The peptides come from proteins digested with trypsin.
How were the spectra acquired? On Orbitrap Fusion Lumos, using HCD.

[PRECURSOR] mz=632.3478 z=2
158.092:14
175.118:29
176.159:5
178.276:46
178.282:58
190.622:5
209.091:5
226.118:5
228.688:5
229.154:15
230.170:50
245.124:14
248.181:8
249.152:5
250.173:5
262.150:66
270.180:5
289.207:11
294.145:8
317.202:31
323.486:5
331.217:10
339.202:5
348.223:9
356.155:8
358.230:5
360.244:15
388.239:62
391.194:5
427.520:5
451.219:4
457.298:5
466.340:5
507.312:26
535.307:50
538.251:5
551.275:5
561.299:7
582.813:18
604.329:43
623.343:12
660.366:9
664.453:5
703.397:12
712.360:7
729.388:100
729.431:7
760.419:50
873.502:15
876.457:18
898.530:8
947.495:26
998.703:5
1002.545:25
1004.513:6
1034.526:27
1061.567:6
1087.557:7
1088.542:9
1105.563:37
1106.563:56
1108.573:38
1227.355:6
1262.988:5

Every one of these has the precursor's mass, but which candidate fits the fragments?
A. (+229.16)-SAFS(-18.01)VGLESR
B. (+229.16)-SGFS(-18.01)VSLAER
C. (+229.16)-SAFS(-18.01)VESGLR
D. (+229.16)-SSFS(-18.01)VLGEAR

A.

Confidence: 90%
Peak assignments: 158.092 is y1-NH3 | 175.118 is y1 | 226.118 is internal S(-18.01)VG | 230.170 is whole tag | 245.124 is y2-NH3 | 262.150 is y2 | 270.180 is internal VGL | 289.207 is a1 | 317.202 is b1 | 339.202 is internal S(-18.01)VGL | 360.244 is a2 | 388.239 is b2 | 391.194 is y3 | 507.312 is a3 | 535.307 is b3 | 561.299 is y5 | 604.329 is b4 | 623.343 is precursor-H2O++ | 660.366 is y6 | 703.397 is b5 | 712.360 is y7-NH3 | 729.388 is y7 | 760.419 is b6 | 873.502 is b7 | 876.457 is y8 | 947.495 is y9 | 1002.545 is b8